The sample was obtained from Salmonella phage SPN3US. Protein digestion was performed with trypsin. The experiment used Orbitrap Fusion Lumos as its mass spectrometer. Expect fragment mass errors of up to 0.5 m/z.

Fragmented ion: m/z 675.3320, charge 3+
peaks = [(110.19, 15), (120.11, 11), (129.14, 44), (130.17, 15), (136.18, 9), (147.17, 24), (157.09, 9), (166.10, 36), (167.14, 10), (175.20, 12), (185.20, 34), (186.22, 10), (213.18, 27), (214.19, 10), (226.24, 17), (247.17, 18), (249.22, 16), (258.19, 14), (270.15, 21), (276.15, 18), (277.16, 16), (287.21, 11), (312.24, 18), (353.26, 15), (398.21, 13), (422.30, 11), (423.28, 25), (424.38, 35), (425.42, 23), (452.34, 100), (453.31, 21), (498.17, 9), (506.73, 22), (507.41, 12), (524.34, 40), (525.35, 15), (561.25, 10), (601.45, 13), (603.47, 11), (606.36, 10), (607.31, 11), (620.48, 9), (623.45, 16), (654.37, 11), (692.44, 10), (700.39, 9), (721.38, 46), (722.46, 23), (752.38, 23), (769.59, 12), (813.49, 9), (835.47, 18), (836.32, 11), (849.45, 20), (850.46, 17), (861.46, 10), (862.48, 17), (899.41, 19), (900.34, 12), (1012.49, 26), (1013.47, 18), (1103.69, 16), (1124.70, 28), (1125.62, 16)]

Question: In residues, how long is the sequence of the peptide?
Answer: Number of residues: 17.

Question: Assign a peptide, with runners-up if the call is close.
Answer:
#1 RPVVPGDQM[+31.9898]IM[+15.9949]EVTFEK (0.90)

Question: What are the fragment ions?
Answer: [(120.11, "imm(F)"), (129.14, "a1 or y1-H2O"), (147.17, "y1"), (226.24, "a2"), (276.15, "y2"), (312.24, "y5 2+"), (353.26, "b3"), (423.28, "y3"), (452.34, "b4"), (453.31, "b4 iso1"), (506.73, "y8 2+ or b9 2+"), (524.34, "y4"), (525.35, "y4 iso1"), (606.36, "b6"), (623.45, "y5"), (692.44, "b12-H2O 2+"), (721.38, "b7"), (722.46, "b7 iso1"), (752.38, "y6"), (849.45, "b8"), (899.41, "y7"), (900.34, "y7 iso1"), (1012.49, "y8 or b9")]

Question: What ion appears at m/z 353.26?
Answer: m/z 353.26 = b3; the first 3 residues (RPV), charge 1+.